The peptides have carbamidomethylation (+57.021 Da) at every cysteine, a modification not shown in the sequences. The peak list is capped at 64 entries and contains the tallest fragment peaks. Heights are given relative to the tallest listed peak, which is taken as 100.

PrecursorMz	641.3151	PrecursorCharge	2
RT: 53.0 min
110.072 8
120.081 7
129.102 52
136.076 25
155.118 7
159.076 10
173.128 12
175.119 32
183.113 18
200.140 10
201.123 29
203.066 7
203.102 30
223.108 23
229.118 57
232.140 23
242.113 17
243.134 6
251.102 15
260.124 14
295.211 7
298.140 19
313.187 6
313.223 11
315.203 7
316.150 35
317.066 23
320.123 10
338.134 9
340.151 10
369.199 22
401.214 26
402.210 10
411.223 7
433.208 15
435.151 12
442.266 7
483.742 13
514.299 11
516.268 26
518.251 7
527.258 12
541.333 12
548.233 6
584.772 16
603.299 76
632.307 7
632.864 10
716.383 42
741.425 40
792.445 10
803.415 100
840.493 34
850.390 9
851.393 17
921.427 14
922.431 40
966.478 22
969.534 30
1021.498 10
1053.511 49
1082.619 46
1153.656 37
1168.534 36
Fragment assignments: y1 +R at 175.119 | y2 +G at 232.140 | y3 +H at 369.199 | y4 +F at 516.268 | y5 +S at 603.299 | y6 +L at 716.383 | y7 +S at 803.415 | y7²⁺ at 402.210 | y8 +Y at 966.478 | y8²⁺ at 483.742 | y9 +S at 1053.511 | y9²⁺ at 527.258 | y10 +D at 1168.534 | y10²⁺ at 584.772 | b2 +ID at 229.118 | b3 +S at 316.150 | y9-H2O²⁺ at 518.251 | b3-H2O at 298.140 | b5-H2O at 548.233 | a2 at 201.123 | parent-H2O²⁺ at 632.307 | DS internal at 203.066 | SY-CO internal at 223.108 | SY internal at 251.102 | SYS-H2O internal at 320.123 | SYS internal at 338.134 | H immonium at 110.072 | F immonium at 120.081 | Y immonium at 136.076
What it could be:
#1 IDSYSLSFHGR [99%]
Modifications: none
Formula: C57H84N16O18
Precursor mass error: +0.5 ppm
Bonds covered: 10 of 10
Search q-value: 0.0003
Observed mass: 1280.616 Da
Order taken from the database: none

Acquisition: Sample from Phaffia rhodozyma. Sample conditions: strain: CBS 6938; material: cells; time: 12 h culture; extract: K-ε-GG ubiquitin remnant peptide enrichment. Proteolysis: trypsin. Mass spectrometer: Q Exactive HF-X. Fragmentation method: HCD.